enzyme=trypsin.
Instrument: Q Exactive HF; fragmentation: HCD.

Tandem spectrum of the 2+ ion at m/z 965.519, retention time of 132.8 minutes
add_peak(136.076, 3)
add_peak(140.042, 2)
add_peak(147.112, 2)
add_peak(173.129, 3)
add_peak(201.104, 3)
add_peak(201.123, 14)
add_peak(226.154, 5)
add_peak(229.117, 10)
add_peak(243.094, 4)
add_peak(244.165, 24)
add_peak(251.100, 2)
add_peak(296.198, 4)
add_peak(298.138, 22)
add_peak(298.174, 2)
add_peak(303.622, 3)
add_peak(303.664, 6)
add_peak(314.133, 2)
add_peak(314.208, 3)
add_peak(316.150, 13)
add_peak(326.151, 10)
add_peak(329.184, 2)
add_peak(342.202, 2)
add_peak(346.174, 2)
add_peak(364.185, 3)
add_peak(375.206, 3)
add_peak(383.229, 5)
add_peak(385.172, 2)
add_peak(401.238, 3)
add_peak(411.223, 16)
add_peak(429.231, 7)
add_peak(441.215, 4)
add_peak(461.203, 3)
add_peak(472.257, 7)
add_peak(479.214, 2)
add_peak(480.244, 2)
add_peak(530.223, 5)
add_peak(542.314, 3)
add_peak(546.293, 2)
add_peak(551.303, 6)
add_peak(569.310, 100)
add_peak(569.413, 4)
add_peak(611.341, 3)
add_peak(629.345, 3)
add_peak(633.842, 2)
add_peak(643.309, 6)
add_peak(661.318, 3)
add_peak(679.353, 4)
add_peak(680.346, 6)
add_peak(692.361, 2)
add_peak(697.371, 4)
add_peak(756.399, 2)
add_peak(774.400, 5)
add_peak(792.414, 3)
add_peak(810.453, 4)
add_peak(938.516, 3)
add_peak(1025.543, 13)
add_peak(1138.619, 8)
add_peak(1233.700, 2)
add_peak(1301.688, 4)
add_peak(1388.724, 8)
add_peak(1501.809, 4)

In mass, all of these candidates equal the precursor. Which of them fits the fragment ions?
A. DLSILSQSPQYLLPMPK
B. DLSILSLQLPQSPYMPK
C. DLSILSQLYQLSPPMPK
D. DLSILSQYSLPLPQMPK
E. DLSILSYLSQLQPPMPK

The answer is E.

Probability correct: 99%
Fragment annotation:
136.076: imm. Y
147.112: y1
201.123: a2
226.154: y2-H2O
229.117: b2
244.165: y2
251.100: int. SY
296.198: int. LSI-H2O
298.138: b3-H2O
314.208: int. LSI
316.150: b3
326.151: int. PPM
329.184: int. LSQ
346.174: int. LSY-H2O
364.185: int. LSY
375.206: y3
401.238: a4
411.223: b4-H2O
429.231: b4
472.257: y4
542.314: b5
569.310: y5
611.341: b6-H2O
629.345: b6
680.346: y6-NH3
697.371: y6
774.400: b7-H2O
792.414: b7
810.453: y7
938.516: y8
1025.543: y9
1138.619: y10
1301.688: y11
1388.724: y12
1501.809: y13